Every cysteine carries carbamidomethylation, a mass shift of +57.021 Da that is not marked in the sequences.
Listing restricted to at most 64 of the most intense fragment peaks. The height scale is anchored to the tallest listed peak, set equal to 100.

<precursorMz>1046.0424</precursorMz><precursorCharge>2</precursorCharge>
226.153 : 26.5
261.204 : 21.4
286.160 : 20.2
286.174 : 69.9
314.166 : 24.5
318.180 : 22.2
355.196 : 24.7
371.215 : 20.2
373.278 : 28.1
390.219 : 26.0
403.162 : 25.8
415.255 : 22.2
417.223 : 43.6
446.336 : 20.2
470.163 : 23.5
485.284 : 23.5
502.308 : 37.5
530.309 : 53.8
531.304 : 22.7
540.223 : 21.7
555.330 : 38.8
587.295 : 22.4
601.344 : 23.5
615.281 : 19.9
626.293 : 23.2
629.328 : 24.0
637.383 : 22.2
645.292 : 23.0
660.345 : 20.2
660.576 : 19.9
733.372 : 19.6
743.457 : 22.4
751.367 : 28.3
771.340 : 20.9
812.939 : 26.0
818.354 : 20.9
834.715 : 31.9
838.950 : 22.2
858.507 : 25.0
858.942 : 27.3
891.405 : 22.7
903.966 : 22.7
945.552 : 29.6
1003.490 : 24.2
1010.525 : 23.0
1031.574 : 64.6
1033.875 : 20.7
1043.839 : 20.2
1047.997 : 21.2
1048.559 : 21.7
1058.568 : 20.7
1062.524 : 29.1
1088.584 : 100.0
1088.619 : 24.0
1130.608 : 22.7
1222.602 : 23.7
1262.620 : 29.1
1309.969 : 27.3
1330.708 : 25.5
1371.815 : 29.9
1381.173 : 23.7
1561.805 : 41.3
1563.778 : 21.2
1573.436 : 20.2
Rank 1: TALMLACEIGSSNAVEALIK (90%)
Modified residues: only the fixed ones | Elemental formula: C89H155N23O30S2 | Precursor error: -2.3 ppm | Explained intensity: 30% | Backbone bonds with an ion: 9 of 19 | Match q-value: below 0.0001 | From protein: Ankycorbin (RAI14, Q9P0K7) | Organism: Homo sapiens | Measured neutral mass: 2090.070 Da | Order not fixed by the main ion series: T1-L3, E8-I9, S11-N13, A14-A17, L18-K20
Fragment annotation:
226.153 : 26.5 = unassigned
261.204 : 21.4 = unassigned
286.160 : 20.2 = unassigned
286.174 : 69.9 = b3
314.166 : 24.5 = unassigned
318.180 : 22.2 = unassigned
355.196 : 24.7 = unassigned
371.215 : 20.2 = unassigned
373.278 : 28.1 = y3
390.219 : 26.0 = unassigned
403.162 : 25.8 = int CEI
415.255 : 22.2 = unassigned
417.223 : 43.6 = b4
446.336 : 20.2 = unassigned
470.163 : 23.5 = unassigned
485.284 : 23.5 = unassigned
502.308 : 37.5 = unassigned
530.309 : 53.8 = b5
531.304 : 22.7 = unassigned
540.223 : 21.7 = unassigned
555.330 : 38.8 = unassigned
587.295 : 22.4 = unassigned
601.344 : 23.5 = b6
615.281 : 19.9 = unassigned
626.293 : 23.2 = unassigned
629.328 : 24.0 = unassigned
637.383 : 22.2 = unassigned
645.292 : 23.0 = unassigned
660.345 : 20.2 = unassigned
660.576 : 19.9 = unassigned
733.372 : 19.6 = unassigned
743.457 : 22.4 = y7
751.367 : 28.3 = unassigned
771.340 : 20.9 = unassigned
812.939 : 26.0 = unassigned
818.354 : 20.9 = unassigned
834.715 : 31.9 = unassigned
838.950 : 22.2 = unassigned
858.507 : 25.0 = unassigned
858.942 : 27.3 = unassigned
891.405 : 22.7 = unassigned
903.966 : 22.7 = unassigned
945.552 : 29.6 = unassigned
1003.490 : 24.2 = b9
1010.525 : 23.0 = unassigned
1031.574 : 64.6 = y10
1033.875 : 20.7 = unassigned
1043.839 : 20.2 = unassigned
1047.997 : 21.2 = unassigned
1048.559 : 21.7 = unassigned
1058.568 : 20.7 = unassigned
1062.524 : 29.1 = unassigned
1088.584 : 100.0 = y11
1088.619 : 24.0 = unassigned
1130.608 : 22.7 = unassigned
1222.602 : 23.7 = unassigned
1262.620 : 29.1 = unassigned
1309.969 : 27.3 = unassigned
1330.708 : 25.5 = y13
1371.815 : 29.9 = unassigned
1381.173 : 23.7 = unassigned
1561.805 : 41.3 = y15
1563.778 : 21.2 = unassigned
1573.436 : 20.2 = unassigned

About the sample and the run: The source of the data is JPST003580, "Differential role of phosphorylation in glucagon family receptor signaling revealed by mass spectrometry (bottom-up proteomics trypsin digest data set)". The sample was obtained from Homo sapiens. Conditions of this sample: strain: FreeStyle 293-F; material: cells; treatment: glucagon (1-29); dose: 1 µM; time: 10 min. Proteins were cut into peptides with trypsin.